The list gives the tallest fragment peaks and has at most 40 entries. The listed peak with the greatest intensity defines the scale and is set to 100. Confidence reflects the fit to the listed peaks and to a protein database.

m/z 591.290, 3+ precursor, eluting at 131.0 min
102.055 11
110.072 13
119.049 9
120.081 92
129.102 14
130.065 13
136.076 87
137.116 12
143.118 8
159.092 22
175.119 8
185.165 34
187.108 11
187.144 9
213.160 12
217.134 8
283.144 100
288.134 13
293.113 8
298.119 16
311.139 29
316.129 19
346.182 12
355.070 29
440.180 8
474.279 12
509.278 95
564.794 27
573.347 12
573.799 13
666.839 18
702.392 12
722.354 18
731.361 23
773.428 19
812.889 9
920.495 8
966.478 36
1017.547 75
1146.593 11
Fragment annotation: 175.119 y1+ +R, 346.182 y3+ +GN, 474.279 y4+ +K, 573.347 y5+ +V, 702.392 y6+ +E, 773.428 y7+ +A, 920.495 y8+ +F, 1017.547 y9+ +P, 509.278 y9++, 1146.593 y10+ +E, 573.799 y10++, 666.839 y11++ +W, 731.361 y12++ +E, 812.889 y13++ +Y, 311.139 b2+ +FY, 440.180 b3+ +E, 564.794 y10-H2O++, 722.354 y12-H2O++, 283.144 a2+, 288.134 internal-EW-CO, 293.113 internal-YE, 298.119 internal-EW-H2O, 316.129 internal-EW, 102.055 immonium E, 120.081 immonium F, 136.076 immonium Y, 159.092 immonium W
Plausible peptides: {"FYEWEPFAEVKGNR": "99%"}
Modifications: none; Formula: C84H114N20O23; Calculated mass: 1770.8366 Da; Share of listed intensity explained: 79%; Cleavages seen: 12 of 13; Neutral mass: 1770.848 Da; Order not shown by the fragments: G12-N13

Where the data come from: Source species: Homo sapiens. Recorded for this sample: material: FFPE prostate tissue; extract: whole cell protein extract; method: super-SILAC spike-in, SAX fractionation, Q Exactive. Protease for the digest: trypsin. Ions fragmented via HCD.